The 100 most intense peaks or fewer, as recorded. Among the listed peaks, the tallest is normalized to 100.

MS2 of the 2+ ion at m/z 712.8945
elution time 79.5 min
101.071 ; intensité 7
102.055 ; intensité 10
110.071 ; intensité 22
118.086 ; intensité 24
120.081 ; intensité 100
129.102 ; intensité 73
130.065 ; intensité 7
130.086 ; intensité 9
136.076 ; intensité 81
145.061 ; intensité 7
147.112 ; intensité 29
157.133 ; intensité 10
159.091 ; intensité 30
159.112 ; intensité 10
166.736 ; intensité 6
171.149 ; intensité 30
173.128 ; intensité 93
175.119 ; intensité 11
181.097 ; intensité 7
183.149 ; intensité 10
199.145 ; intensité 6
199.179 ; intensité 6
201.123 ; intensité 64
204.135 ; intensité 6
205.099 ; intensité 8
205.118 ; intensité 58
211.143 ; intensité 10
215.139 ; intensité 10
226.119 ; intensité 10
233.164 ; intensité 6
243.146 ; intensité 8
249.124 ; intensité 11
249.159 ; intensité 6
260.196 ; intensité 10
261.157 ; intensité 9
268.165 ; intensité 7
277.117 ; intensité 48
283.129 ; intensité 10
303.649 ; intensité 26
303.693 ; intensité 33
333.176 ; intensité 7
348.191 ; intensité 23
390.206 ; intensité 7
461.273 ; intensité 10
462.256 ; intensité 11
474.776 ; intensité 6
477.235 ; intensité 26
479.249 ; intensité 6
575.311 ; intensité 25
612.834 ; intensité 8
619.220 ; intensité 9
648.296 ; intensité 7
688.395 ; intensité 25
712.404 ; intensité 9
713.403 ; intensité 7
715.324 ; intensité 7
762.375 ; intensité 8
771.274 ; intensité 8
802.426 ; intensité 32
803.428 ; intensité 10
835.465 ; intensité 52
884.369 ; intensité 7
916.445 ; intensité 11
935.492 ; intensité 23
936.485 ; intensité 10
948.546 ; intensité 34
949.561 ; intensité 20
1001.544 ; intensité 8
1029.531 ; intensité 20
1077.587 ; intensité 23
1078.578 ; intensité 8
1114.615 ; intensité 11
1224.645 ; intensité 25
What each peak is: 147.11: y1+ | 333.18: y3+ | 461.27: y4+ | 575.31: y5+ | 688.40: y6+ | 835.47: y7+ | 948.55: y8+ | 474.78: y8++ | 1077.59: y9+ | 1224.65: y10+ | 612.83: y10++ | 201.12: b2+ | 348.19: b3+ | 477.24: b4+ | 129.10: y1-H2O+ | 130.09: y1-NH3+ | 173.13: a2+ | 233.16: int(IF-CO) | 243.15: int(NK) | 249.12: int(FE-CO) | 261.16: int(IF) | 277.12: int(FE) | 102.06: Imm-E | 120.08: Imm-F
Best hit: SIFEIFINKGEK, 0.99
Chemical formula: C67H105N15O19
Mass error: +2.3 ppm
Explained intensity: 51%
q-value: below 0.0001
Observed mass: 1423.774 Da
Residues the ladder does not order: S1-I2, G10-E11

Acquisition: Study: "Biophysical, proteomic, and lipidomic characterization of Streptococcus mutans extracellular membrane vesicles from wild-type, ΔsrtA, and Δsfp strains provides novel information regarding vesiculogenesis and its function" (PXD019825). This one is from Streptococcus mutans serotype C. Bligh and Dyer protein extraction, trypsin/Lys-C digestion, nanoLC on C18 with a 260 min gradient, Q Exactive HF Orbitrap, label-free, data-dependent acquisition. The sample: material: cytoplasmic membrane; medium: Terleckyj defined medium; genotype: wild type. Digestion of the proteins employed trypsin. Mass spectrometer used: Q Exactive HF.